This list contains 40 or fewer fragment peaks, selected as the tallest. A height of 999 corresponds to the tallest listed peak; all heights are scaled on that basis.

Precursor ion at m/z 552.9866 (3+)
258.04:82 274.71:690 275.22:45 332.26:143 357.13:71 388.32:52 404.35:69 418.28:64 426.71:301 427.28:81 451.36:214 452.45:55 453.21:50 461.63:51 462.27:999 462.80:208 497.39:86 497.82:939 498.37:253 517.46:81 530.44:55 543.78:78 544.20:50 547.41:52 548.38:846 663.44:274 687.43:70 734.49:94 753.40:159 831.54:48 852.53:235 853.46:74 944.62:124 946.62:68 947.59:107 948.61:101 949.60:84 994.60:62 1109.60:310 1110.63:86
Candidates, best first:
#1 (+304.21)-VYGEVAADPK(+304.21)	0.99
Modified residues: a TMTpro tag on the N-terminus and a TMTpro tag on K10 | Molecular formula: C63[13C]14H123N13[15N]4O22 | Intensity explained: 76% | Cleavages seen: 8 of 9 | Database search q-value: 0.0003 | Measured neutral mass: 1655.938 Da | Order not fixed by the main ion series: Y2-G3
Fragment assignments: y1+ 451.36; y2+ 548.38; y2++ 274.71; y3+ 663.44; y3++ 332.26; y4+ 734.49; y7++ 517.46; b1+ 404.35; b4+ 753.40; b5+ 852.53; b5++ 426.71; b6++ 462.27; b7+ 994.60; b7++ 497.82; b8+ 1109.60; y2-H2O+ 530.44; y1+ M+1 452.45; b5+ M+1 853.46; b8+ M+1 1110.63

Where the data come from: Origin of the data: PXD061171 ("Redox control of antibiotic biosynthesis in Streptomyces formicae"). The sample was taken from Streptomyces formicae. Recorded for this sample: material: whole-cell biomass; medium: SFM agar; time: 5 days growth. Enzymatic digestion was performed using trypsin. Tandem mass spectra were obtained on Orbitrap Eclipse by means of CID fragmentation. Low-resolution MS/MS; allow 0.5 m/z on fragment masses.